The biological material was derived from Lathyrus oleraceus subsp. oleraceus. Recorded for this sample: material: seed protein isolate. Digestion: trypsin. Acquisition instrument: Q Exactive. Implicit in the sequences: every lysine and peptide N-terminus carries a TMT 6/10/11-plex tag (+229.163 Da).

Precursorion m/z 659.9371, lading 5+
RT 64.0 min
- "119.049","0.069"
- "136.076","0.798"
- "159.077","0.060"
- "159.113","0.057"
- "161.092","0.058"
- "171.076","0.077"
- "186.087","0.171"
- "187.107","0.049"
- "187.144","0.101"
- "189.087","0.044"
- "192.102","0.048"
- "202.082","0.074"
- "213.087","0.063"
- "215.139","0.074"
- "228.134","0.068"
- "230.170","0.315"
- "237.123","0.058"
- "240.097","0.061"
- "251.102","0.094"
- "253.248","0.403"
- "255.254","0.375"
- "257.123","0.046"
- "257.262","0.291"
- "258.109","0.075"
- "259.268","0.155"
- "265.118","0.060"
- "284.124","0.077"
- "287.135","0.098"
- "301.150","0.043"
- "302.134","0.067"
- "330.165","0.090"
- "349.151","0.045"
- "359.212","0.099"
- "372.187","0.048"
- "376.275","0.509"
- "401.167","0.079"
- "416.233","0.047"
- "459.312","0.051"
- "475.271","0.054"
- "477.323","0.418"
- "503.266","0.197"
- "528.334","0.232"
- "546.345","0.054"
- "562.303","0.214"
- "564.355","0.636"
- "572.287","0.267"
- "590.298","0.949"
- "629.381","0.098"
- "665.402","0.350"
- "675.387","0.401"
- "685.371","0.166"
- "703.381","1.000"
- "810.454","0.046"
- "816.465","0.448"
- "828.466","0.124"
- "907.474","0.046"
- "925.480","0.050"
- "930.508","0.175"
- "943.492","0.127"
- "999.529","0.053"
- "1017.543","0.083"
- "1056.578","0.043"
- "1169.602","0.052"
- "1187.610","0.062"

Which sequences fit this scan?
EGSSIINSTSVNAYTGQAETLDYTSTK (0.99)

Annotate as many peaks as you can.
136.076 (Imm-Y), 159.077 (int TG), 159.113 (int SV-CO), 161.092 (int ST-CO), 171.076 (int ST-H2O), 186.087 (int NA), 187.107 (int SV), 187.144 (int TL-CO), 189.087 (int ST), 202.082 (int NS), 215.139 (int TL), 228.134 (int IN), 230.170 (intact tag), 237.123 (int YT-CO), 257.123 (int GQA), 265.118 (int YT), 284.124 (int AET-H2O), 287.135 (int TGQ), 301.150 (int SVN), 302.134 (int AET), 330.165 (int TLD), 349.151 (int NAY), 359.212 (b1), 372.187 (int SVNA), 376.275 (y1), 416.233 (b2), 459.312 (y2-H2O), 475.271 (a3), 477.323 (y2), 503.266 (b3), 546.345 (y3-H2O), 562.303 (a4), 564.355 (y3), 572.287 (b4-H2O), 590.298 (b4), 665.402 (y4), 675.387 (a5), 685.371 (b5-H2O), 703.381 (b5), 810.454 (y5-H2O), 816.465 (b6), 828.466 (y5), 925.480 (y6-H2O), 930.508 (b7), 943.492 (y6), 999.529 (b8-H2O), 1017.543 (b8), 1056.578 (y7), 1187.610 (b10-H2O)